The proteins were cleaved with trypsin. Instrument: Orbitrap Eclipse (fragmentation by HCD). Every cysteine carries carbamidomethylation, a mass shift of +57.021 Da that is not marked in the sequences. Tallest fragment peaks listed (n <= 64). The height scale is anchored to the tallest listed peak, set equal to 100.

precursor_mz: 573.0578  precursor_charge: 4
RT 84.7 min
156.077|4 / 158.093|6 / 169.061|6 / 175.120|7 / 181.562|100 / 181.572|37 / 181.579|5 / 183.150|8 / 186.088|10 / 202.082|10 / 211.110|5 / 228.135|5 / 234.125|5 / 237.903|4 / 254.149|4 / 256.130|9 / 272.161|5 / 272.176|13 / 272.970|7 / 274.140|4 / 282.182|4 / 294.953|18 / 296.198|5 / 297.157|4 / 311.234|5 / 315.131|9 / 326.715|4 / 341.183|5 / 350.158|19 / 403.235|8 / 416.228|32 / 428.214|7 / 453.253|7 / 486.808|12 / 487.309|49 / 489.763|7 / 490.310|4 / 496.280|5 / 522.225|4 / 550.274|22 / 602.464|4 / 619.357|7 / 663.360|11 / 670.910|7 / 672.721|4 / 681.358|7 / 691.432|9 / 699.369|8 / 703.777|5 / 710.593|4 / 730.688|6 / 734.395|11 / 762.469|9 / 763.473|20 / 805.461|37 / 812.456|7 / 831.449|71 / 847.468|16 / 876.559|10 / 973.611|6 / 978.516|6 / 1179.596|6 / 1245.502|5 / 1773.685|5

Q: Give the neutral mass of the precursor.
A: That works out to 2288.202 Da: (m/z − 1.00728) × 4.

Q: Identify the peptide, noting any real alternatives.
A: ANELTK[Acetyl]LLNASNFPAITVHGH
ID confidence: 0.99

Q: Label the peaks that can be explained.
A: 156.077 = y1; 158.093 = a2; 169.061 = b2-NH3; 186.088 = b2; 282.182 = int. PAI; 315.131 = b3; 341.183 = b6-H2O++; 350.158 = y3; 416.228 = y8++; 428.214 = b4; 489.763 = y9++; 550.274 = y5; 619.357 = int. PAITVH; 663.360 = y6; 681.358 = b6-H2O; 699.369 = b6; 734.395 = y7; 812.456 = b7; 831.449 = y8; 978.516 = y9; 1179.596 = y11